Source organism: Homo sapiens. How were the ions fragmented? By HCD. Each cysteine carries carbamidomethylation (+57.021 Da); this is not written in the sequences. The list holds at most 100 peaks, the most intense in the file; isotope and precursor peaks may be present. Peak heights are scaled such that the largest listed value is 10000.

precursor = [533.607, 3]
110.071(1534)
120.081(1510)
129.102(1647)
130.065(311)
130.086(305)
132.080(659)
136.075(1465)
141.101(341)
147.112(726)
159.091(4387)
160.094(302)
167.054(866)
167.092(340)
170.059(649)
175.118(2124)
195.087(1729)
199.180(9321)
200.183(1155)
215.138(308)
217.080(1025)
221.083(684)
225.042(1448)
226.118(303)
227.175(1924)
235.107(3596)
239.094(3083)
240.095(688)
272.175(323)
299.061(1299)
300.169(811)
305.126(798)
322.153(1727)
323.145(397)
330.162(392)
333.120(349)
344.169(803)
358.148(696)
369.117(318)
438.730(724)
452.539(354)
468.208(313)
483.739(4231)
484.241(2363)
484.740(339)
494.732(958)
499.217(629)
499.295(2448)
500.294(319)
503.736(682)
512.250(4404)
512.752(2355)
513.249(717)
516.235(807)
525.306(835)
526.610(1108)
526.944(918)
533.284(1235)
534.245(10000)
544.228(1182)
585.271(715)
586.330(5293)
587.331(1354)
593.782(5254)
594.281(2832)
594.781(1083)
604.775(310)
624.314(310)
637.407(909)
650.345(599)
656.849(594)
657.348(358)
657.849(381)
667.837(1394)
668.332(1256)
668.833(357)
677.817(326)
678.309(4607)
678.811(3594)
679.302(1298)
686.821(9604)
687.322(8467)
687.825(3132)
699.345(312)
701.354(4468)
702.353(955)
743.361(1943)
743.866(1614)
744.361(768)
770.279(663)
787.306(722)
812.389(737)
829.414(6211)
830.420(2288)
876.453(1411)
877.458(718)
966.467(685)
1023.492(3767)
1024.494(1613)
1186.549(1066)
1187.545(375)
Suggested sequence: LLWYGHQDSPQVR 0.99
PTMs: none
Theoretical neutral mass: 1597.8001 Da
Source protein: HAUS augmin-like complex subunit 5 (HAUS5, O94927)
Residues: 63-75
Precursor neutral mass: 1597.799 Da
Identified fragments:
175.118,y1
499.295,y4
586.330,y5
701.354,y6
829.414,y7
966.467,y8
483.739,y8(2+)
1023.492,y9
512.250,y9(2+)
1186.549,y10
593.782,y10(2+)
686.821,y11(2+)
743.361,y12(2+)
227.175,b2
812.389,y7-17
503.736,y9-17(2+)
585.271,y10-17(2+)
677.817,y11-18(2+)
678.309,y11-17(2+)
199.180,a2
167.092,int GH-28
195.087,int GH
226.118,int PQ
272.175,int LW-28
300.169,int LW
323.145,int GHQ
358.148,int YGH
544.228,int WYGH
110.071,imm H
136.075,imm Y
159.091,imm W
160.094,imm W 13C
200.183,a2 13C
484.241,y8(2+) 13C
484.740,y8(2+) 13C2
500.294,y4 13C
512.752,y9(2+) 13C
513.249,y9(2+) 13C2
587.331,y5 13C
594.281,y10(2+) 13C
594.781,y10(2+) 13C2
678.811,y11-17(2+) 13C
687.322,y11(2+) 13C
687.825,y11(2+) 13C2
702.353,y6 13C
743.866,y12(2+) 13C
744.361,y12(2+) 13C2
830.420,y7 13C
1024.494,y9 13C
1187.545,y10 13C